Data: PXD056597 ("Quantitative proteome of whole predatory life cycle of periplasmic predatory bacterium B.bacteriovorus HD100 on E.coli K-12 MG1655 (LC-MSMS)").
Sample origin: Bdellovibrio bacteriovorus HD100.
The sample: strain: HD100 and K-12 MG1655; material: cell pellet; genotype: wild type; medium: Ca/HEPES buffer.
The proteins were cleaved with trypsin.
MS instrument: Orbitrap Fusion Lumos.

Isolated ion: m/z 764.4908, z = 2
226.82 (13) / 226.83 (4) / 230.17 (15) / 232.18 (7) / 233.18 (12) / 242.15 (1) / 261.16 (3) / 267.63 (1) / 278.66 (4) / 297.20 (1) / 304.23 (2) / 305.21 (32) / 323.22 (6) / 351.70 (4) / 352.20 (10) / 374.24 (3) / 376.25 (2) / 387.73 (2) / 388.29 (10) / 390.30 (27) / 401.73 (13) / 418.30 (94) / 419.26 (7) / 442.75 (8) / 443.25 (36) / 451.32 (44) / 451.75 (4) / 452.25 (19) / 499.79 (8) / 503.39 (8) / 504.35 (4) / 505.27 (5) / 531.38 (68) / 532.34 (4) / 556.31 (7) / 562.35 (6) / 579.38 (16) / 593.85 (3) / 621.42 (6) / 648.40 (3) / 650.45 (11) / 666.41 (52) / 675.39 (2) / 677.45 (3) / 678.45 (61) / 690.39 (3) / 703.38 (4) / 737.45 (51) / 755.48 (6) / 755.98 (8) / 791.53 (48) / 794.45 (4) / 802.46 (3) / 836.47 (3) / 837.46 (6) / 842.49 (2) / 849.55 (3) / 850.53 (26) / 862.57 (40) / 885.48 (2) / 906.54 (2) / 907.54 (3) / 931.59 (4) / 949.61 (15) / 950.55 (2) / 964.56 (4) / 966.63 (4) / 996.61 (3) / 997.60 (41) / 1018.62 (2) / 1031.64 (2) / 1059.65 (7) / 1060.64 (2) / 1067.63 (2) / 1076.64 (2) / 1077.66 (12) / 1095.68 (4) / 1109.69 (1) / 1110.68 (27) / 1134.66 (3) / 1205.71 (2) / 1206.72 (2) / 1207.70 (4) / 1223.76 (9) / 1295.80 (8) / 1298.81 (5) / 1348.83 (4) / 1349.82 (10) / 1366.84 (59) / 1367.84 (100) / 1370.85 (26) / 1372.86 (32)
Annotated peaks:
- 451.32: y1
- 579.38: y2
- 666.41: y3
- 737.45: y4
- 850.53: y5
- 997.60: y6
- 1110.68: y7
- 418.30: b1
- 531.38: b2
- 678.45: b3
- 791.53: b4
- 862.57: b5
- 949.61: b6
- 1077.66: b7
- 562.35: y2-NH3
- 648.40: y3-H2O
- 931.59: b6-H2O
- 1059.65: b7-H2O
- 390.30: a1
- 503.39: a2
- 650.45: a3
- 755.48: precursor-H2O²⁺
- 755.98: precursor-NH3²⁺
- 261.16: internal-IF
- 374.24: internal-IFL
- 305.21: tag ion
Proposed sequence: [TMTpro]-LIFLASQK[TMTpro]
Confidence: high
Also possible: none found
Error: -0.7 ppm
Matched intensity: 56%
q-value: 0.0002
Precursor neutral mass: 1526.967 Da
Order not shown by the fragments: none